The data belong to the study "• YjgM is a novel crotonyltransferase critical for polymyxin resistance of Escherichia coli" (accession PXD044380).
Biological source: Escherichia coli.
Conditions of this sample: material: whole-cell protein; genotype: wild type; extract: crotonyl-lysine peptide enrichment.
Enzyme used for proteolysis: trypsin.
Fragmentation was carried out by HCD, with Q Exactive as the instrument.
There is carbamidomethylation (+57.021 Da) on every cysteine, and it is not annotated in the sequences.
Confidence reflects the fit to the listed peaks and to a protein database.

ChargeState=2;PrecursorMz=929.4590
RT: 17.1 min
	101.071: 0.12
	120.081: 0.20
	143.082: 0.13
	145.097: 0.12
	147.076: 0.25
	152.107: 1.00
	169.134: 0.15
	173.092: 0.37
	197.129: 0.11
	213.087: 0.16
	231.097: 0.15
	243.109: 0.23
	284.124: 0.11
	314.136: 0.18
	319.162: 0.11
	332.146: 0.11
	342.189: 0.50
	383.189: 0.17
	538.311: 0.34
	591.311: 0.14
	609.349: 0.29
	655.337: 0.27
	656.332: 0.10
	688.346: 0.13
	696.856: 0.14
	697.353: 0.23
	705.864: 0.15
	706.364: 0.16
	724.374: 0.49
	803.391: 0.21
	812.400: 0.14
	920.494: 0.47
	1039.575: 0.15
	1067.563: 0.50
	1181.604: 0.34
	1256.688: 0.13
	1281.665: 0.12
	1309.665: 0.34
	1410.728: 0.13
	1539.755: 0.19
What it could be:
1) ANRPVADK[Crotonyl]FNQTETAAG (99%)
Formula: C79H124N24O28
Precursor error: +0.9 ppm
Cleavages seen: 11 of 16
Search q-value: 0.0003
Species: Escherichia coli
Measured neutral mass: 1856.903 Da
Order not shown by the fragments: A1-R3, P4-V5, T14-A15, A16-G17
Annotation: b9 (1067.563), b3 (342.189), b7 (724.374), b8 (920.494), int. TA (173.092), b11 (1309.665), b5 (538.311), b10 (1181.604), b6 (609.349), b11++ (655.337), y2 (147.076), b12-NH3++ (697.353), int. NQ (243.109), imm(F) (120.081), b13 (1539.755), int. TET-H2O (314.136), b7-H2O (706.364), int. TE-H2O (213.087), a9 (1039.575), b12++ (705.864), int. PV-CO (169.134), int. TE (231.097), b12-H2O++ (696.856), b14-NH3++ (812.400), b10++ (591.311), int. AA (143.082), int. TA-CO (145.097), a11 (1281.665), imm(Q) (101.071), y4 (319.162), int. TET (332.146), int. PV (197.129)